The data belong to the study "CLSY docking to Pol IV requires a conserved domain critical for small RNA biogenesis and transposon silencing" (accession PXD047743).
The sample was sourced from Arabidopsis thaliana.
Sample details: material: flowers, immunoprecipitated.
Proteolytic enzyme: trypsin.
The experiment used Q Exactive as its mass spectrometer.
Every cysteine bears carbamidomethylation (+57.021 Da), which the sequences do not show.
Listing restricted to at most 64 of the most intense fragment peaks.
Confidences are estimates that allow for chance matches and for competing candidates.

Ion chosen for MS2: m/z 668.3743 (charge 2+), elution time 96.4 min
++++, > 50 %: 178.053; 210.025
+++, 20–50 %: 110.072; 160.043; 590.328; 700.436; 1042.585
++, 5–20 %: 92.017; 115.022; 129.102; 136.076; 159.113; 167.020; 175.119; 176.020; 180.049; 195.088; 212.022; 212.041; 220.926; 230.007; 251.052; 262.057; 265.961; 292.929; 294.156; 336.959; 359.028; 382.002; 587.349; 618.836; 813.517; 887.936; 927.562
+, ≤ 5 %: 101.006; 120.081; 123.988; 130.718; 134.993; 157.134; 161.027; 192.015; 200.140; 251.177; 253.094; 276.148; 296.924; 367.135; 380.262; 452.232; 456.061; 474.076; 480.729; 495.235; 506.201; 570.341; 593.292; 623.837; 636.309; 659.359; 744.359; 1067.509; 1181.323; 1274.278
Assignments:
y1 +R 175.119
y5 587.349
y6 +I 700.436
y7 +L 813.517
y8 +N 927.562
y9 +D 1042.585
y10 2+ +H 590.328
y11 2+ +G 618.836
b3 +VGH 294.156
b6 +DNL 636.309
b3-H2O 276.148
b5-NH3 506.201
a2 129.102
precursor-H2O 2+ 659.359
int HDN 367.135
imm. H 110.072
Leading candidate: VGHDNLIGEIIR, 99%
Mods: none | Calculated mass: 1334.7306 Da | Precursor mass error: +2.5 ppm | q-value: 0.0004 | From protein: V-type proton ATPase catalytic subunit A (VHA-A, O23654) | Position in protein: 48-59 | Taxon: Arabidopsis thaliana | Neutral mass: 1334.734 Da | Residues whose order the peaks leave open: G8-I11